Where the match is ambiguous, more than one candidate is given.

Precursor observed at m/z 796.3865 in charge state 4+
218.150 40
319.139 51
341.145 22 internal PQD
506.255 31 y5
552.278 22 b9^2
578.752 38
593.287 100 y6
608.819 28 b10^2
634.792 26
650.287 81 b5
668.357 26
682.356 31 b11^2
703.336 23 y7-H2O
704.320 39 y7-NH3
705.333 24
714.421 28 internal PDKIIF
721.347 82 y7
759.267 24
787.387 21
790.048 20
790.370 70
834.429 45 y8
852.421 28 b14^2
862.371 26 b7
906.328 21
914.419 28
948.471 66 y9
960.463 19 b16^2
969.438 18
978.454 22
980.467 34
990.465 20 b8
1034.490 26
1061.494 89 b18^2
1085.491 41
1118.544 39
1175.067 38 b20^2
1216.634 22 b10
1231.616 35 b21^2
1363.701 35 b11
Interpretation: RNDYTPDKIIFPQDESSDLNLQSGNSTK (0.99)
PTMs: none; Calculated monoisotopic mass: 3181.5164 Da; Backbone bonds with an ion: 14 of 27; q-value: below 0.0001; Source protein: Transient receptor potential cation channel subfamily M member 7 (Trpm7, Q923J1); Neutral mass: 3181.517 Da; Residues whose order the peaks leave open: R1-T5, P6-D7, P12-D14, E15-S16, S17-D18, G24-K28

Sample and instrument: Species: Mus musculus. Sample conditions: strain: NRAS-mutated mouse melanoma cells; material: cultured melanoma cells; medium: HAM F-12 with 10% fetal bovine serum; extract: anti-ARAF immunoprecipitation, on-bead tryptic digest. The proteins had been digested by trypsin. Fragment spectra were generated by HCD and measured on Q Exactive HF-X.